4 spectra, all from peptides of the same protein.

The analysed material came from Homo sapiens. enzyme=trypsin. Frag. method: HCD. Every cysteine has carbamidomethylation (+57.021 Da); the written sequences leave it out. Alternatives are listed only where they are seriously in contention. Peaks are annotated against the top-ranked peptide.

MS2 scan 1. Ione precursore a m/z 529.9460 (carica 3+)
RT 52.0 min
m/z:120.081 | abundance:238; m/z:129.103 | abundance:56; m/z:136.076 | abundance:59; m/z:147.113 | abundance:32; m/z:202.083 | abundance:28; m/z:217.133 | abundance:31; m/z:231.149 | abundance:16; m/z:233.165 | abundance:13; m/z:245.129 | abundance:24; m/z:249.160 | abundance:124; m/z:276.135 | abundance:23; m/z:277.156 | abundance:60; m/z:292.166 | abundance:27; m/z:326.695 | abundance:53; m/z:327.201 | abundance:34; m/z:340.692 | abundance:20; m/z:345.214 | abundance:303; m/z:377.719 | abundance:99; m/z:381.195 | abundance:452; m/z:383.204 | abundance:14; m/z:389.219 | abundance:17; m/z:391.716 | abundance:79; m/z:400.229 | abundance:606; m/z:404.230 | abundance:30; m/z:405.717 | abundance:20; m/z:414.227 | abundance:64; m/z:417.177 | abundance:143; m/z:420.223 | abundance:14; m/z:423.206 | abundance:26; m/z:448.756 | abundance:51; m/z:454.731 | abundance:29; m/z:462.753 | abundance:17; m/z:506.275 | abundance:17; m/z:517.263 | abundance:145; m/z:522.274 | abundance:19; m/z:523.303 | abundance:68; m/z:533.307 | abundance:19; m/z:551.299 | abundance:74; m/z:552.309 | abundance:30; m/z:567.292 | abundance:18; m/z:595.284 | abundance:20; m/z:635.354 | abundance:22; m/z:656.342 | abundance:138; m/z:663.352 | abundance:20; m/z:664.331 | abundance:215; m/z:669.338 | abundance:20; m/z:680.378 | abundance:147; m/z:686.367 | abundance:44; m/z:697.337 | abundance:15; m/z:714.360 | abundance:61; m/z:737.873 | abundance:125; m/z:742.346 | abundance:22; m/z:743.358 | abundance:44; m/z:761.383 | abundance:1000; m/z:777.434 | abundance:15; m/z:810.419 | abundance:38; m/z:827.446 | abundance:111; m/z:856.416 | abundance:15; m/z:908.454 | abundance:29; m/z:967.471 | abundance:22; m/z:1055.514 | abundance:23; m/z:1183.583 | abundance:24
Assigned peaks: 147.11 [y1], 345.21 [y3], 517.26 [y5], 664.33 [y6], 761.38 [y7], 381.20 [y7++], 908.45 [y8], 454.73 [y8++], 1055.51 [y9], 1183.58 [y10], 656.34 [y11++], 737.87 [y12++], 277.16 [b2], 533.31 [b4], 680.38 [b5], 340.69 [b5++], 827.45 [b6], 414.23 [b6++], 462.75 [b7++], 129.10 [y1-H2O], 327.20 [y3-H2O], 663.35 [b5-NH3], 810.42 [b6-NH3], 405.72 [b6-NH3++], 249.16 [a2], 217.13 [int FP-CO], 245.13 [int FP], 276.14 [int QF], 292.17 [int YK], 404.23 [int KQF], 417.18 [int PFGD], 420.22 [int YKQ], 423.21 [int QFF], 551.30 [int KQFF], 567.29 [int YKQF], 120.08 [immonium F], 136.08 [immonium Y]
Plausible peptides:
#1 IYKQFFPFGDPTK | confident

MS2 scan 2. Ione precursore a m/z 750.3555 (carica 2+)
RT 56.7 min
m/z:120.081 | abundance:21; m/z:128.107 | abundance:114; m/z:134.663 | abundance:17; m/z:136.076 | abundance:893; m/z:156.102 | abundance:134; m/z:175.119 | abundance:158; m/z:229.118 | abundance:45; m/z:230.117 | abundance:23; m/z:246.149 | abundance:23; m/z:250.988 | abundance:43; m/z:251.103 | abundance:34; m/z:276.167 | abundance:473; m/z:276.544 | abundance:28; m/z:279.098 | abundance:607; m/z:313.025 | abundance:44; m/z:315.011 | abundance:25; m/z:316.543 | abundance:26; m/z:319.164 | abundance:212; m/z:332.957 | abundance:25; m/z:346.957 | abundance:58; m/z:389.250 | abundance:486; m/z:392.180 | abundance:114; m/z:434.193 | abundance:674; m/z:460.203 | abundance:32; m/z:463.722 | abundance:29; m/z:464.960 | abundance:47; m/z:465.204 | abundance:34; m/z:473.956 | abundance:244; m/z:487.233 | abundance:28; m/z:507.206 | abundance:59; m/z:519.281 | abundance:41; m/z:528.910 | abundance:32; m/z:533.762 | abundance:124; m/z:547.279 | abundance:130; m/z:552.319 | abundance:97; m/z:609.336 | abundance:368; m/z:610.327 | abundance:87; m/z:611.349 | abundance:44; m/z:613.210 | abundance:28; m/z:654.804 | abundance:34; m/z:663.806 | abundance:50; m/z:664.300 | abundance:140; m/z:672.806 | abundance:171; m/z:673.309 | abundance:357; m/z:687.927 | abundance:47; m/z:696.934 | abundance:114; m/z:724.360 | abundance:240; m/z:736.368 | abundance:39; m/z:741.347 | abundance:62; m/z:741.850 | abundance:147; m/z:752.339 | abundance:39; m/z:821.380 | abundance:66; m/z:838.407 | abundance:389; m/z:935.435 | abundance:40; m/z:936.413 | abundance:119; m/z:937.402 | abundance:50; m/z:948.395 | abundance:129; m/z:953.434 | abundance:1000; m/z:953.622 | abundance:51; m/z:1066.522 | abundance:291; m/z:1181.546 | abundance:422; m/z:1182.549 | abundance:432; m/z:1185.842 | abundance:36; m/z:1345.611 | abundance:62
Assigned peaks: 175.12 [y1], 276.17 [y2], 389.25 [y3], 552.32 [y4], 609.34 [y5], 724.36 [y6], 838.41 [y7], 953.43 [y8], 1066.52 [y9], 533.76 [y9++], 1181.55 [y10], 672.81 [y11++], 156.10 [b1], 319.16 [b2], 434.19 [b3], 547.28 [b4], 948.40 [b8], 821.38 [y7-NH3], 936.41 [y8-NH3], 663.81 [y11-H2O++], 664.30 [y11-NH3++], 128.11 [a1], 519.28 [a4], 741.35 [precursor-H2O++], 229.12 [int DL], 251.10 [int YD-CO], 279.10 [int YD], 392.18 [int YDL], 507.21 [int YDLD], 136.08 [immonium Y], 1182.55 [y10 13C]
Plausible peptides:
#1 (ac)-LYDLDNDGYITR | confident

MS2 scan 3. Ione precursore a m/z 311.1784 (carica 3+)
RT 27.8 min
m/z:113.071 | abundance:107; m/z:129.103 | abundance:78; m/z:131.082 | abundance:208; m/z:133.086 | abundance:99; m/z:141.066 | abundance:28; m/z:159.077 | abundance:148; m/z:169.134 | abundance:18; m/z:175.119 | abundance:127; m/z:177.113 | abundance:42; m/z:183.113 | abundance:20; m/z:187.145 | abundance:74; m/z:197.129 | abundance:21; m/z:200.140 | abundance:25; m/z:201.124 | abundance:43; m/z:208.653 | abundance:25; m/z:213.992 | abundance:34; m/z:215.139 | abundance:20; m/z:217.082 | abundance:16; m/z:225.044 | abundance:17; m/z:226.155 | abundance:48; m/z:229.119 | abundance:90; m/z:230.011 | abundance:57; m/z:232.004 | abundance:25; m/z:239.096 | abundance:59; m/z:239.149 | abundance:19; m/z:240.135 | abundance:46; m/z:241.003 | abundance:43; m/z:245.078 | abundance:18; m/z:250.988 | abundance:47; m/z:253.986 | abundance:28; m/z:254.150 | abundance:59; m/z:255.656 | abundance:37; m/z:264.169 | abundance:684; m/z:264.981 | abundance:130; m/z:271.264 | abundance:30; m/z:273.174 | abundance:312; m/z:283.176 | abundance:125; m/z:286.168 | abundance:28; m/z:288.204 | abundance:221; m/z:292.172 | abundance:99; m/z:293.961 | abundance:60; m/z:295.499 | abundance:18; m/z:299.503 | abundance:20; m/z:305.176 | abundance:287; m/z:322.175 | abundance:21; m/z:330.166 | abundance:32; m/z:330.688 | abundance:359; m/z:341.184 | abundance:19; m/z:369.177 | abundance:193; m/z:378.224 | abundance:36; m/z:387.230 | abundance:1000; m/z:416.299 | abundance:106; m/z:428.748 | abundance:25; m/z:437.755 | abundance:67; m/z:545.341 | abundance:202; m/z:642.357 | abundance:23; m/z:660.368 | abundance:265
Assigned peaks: 175.12 [y1], 288.20 [y2], 416.30 [y3], 208.65 [y3++], 545.34 [y4], 273.17 [y4++], 660.37 [y5], 330.69 [y5++], 387.23 [y6++], 437.76 [y7++], 292.17 [y7+++], 159.08 [b2], 200.14 [y3-NH3++], 264.17 [y4-H2O++], 642.36 [y5-H2O], 322.18 [y5-NH3++], 378.22 [y6-H2O++], 428.75 [y7-H2O++], 141.07 [b2-H2O], 254.15 [b3-H2O], 369.18 [b4-H2O], 131.08 [a2], 305.18 [precursor-H2O+++], 187.15 [int TL-CO], 197.13 [int TL-H2O], 201.12 [int LD-CO], 215.14 [int TL], 217.08 [int DE-CO], 229.12 [int LD], 245.08 [int DE], 330.17 [int TLD]
Plausible peptides:
#1 GTLDEKLR | confident

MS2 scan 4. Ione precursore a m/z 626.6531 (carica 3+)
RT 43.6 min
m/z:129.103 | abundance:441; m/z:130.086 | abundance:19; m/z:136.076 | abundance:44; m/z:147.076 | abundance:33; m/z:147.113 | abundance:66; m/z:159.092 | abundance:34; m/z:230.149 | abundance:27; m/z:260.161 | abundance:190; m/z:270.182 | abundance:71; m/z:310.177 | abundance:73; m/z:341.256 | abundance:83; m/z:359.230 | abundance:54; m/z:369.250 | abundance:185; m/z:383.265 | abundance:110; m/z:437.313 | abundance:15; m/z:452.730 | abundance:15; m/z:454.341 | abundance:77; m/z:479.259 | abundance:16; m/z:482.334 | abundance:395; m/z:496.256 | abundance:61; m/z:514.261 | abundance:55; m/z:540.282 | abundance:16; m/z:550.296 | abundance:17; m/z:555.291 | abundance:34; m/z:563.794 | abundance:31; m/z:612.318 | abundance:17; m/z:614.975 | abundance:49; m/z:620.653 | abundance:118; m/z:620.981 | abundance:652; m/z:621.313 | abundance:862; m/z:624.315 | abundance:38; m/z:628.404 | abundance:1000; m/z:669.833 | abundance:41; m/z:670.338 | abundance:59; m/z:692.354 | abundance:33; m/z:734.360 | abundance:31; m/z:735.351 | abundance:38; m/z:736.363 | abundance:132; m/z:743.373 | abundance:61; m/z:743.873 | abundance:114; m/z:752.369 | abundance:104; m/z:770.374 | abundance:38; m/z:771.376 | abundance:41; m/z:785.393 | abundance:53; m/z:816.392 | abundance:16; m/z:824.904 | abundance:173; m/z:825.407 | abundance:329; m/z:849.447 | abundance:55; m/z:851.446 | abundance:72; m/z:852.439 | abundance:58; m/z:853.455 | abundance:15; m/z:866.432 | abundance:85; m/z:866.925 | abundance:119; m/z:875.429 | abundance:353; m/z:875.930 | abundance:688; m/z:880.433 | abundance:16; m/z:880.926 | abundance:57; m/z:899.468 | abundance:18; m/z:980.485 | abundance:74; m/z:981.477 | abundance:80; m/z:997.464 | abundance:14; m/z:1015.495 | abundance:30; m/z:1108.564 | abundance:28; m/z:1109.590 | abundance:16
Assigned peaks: 147.11 [y1], 310.18 [y2], 496.26 [y3], 624.32 [y4], 752.37 [y5], 851.45 [y6], 980.49 [y7], 669.83 [y10++], 743.37 [y11++], 824.90 [y12++], 875.43 [y13++], 230.15 [b2], 540.28 [b4], 770.37 [b6], 514.26 [b8++], 563.79 [b9++], 866.43 [b13++], 129.10 [y1-H2O], 130.09 [y1-NH3], 147.08 [y2-NH3++], 735.35 [y5-NH3], 734.36 [y11-H2O++], 816.39 [y12-NH3++], 866.93 [y13-NH3++], 620.65 [precursor-H2O+++], 620.98 [precursor-NH3+++], 136.08 [immonium Y], 159.09 [immonium W], 621.31 [precursor-NH3+++ 13C], 670.34 [y10++ 13C], 825.41 [y12++ 13C], 875.93 [y13++ 13C]
Plausible peptides:
#1 KTYFTEKEVQQWYK | confident

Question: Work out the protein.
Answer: Neuronal calcium sensor 1 (NCS1, P62166).

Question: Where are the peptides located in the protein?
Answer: KTYFTEKEVQQWYK (19-32), IYKQFFPFGDPTK (51-63), GTLDEKLR (95-102), LYDLDNDGYITR (107-118).

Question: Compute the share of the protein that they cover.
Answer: That is 47 of 190 residues, so 25%.